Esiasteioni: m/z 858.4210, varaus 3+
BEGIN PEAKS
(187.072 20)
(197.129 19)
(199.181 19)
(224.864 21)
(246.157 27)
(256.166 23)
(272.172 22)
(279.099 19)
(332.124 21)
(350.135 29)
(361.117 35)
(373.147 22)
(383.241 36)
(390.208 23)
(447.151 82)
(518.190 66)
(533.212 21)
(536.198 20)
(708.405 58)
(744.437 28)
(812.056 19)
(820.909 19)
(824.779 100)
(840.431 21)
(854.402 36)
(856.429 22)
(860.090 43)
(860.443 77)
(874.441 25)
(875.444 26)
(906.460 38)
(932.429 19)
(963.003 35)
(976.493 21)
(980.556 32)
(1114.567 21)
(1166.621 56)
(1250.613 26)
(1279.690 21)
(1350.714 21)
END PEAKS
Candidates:
* EGYDAIITAC(+57.02)EALGEGSKPLDHVK, probable
Mods: carbamidomethylation on C10
Explained intensity: 44%
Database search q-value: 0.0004
Residues whose order the peaks leave open: E1-G2, D4-A5, T8-A12, G14-E15, G16-K18, P19-D21, H22-K24
Annotation:
m/z 187.072: b_2+
m/z 279.099: int YD
m/z 332.124: b_3-H2O+
m/z 350.135: b_3+
m/z 361.117: int AC(+57.02)E
m/z 383.241: y_3+
m/z 447.151: b_4-H2O+
m/z 518.190: b_5-H2O+
m/z 536.198: b_5+
m/z 708.405: y_6+
m/z 906.460: y_17++
m/z 963.003: y_18++
m/z 980.556: y_9+
m/z 1166.621: y_11+
m/z 1279.690: y_12+

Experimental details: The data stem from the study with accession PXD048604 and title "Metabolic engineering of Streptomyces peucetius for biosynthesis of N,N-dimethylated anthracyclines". The biological source of the sample is Streptomyces peucetius subsp. caesius. The digest was prepared with trypsin. Fragment spectra were generated by HCD and measured on Q Exactive HF.